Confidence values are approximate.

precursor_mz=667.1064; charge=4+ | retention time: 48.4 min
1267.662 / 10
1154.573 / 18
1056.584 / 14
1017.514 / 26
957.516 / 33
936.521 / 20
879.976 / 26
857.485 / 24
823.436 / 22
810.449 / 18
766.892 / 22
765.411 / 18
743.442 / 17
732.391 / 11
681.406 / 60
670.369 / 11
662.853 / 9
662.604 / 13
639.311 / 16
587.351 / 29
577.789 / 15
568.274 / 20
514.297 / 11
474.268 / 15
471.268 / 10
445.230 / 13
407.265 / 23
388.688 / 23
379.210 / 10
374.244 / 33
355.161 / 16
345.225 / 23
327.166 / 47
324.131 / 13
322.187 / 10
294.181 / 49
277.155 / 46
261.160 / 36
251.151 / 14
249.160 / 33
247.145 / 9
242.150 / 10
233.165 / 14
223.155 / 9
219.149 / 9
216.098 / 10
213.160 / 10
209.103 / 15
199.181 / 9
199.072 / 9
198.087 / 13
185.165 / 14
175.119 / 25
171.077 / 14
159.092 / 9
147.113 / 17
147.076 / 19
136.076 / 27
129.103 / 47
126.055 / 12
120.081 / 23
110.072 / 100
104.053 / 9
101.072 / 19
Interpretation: QSGVVDAHLILHQLHC[Carbamidomethyl]NGVLEGIR
Estimated confidence: 99%
Other candidates: none close
PTMs: carbamidomethylation on C16
Formula: C115H189N37O34S
Theoretical neutral mass: 2664.3918 Da
Mass error: +1.7 ppm
Cleavages seen: 17 of 23
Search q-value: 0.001
Interpreted peaks: immonium H at 110.072, y5(2+) at 294.181, y5 at 587.351, y9 at 1017.514, y15(2+) at 879.976, y1 at 175.119, y8 at 857.485, b8-H2O(2+) at 388.688, y3 at 345.225, y13(2+) at 766.892, y14(2+) at 823.436, b6-H2O at 568.274, y16(2+) at 936.521, a1 at 101.072, y20(3+) at 765.411, y10 at 1154.573, y7 at 743.442, b7-H2O at 639.311, b4-NH3 at 355.161, y10(2+) at 577.789, y4 at 474.268, internal AH at 209.103, internal HL at 251.151, internal VL-CO at 185.165, b2-H2O at 198.087, internal DAH at 324.131, prec-H2O(4+) at 662.604, b9-H2O(2+) at 445.230, y19(3+) at 732.391, y17(3+) at 670.369, internal VL at 213.160, y11 at 1267.662, internal LHQ at 379.210, internal QL at 242.150, b2 at 216.098, internal AHL at 322.187, internal HL-CO at 223.155, b2-NH3 at 199.072, prec-NH3(4+) at 662.853

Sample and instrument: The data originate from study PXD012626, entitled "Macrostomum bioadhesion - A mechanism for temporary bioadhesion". The sample is from Macrostomum lignano. Cleavage enzyme: trypsin. Instrument and fragmentation method: Q Exactive, HCD.